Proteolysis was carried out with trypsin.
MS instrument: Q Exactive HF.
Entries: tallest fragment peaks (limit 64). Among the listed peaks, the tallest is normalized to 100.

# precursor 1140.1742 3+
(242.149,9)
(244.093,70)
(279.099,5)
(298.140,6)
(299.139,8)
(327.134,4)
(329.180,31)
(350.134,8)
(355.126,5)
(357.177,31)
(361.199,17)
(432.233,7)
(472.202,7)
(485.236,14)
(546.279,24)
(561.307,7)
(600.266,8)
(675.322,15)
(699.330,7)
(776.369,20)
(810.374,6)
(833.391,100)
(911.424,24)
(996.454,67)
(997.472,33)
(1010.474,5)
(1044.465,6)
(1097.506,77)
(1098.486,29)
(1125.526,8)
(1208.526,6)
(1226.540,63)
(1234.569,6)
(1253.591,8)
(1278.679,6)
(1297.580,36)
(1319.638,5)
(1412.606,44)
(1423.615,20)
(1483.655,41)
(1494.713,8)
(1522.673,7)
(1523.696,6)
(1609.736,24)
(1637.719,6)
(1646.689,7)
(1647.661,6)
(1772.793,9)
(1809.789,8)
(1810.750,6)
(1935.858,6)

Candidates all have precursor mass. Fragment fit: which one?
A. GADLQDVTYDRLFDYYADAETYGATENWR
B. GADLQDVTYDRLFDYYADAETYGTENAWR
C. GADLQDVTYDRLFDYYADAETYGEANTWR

Choice B, GADLQDVTYDRLFDYYADAETYGTENAWR. Counting the matched b and y ions gives 21 for A, 23 for B and 21 for C.

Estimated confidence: confident
Fragment assignments: 242.149 = int LQ, 244.093 = b3, 279.099 = int YD, 299.139 = int YY-28, 327.134 = int YY, 329.180 = a4, 350.134 = int YAD, 357.177 = b4, 361.199 = y2, 432.233 = y3, 472.202 = int DLQD, 485.236 = b5, 546.279 = y4, 600.266 = b6, 675.322 = y5, 699.330 = b7, 776.369 = y6, 833.391 = y7, 996.454 = y8, 1097.506 = y9, 1208.526 = y10-18, 1226.540 = y10, 1234.569 = b11, 1297.580 = y11, 1412.606 = y12, 1483.655 = y13, 1494.713 = b13, 1522.673 = y25-18^2, 1609.736 = b14, 1772.793 = b15, 1809.789 = y15, 1935.858 = b16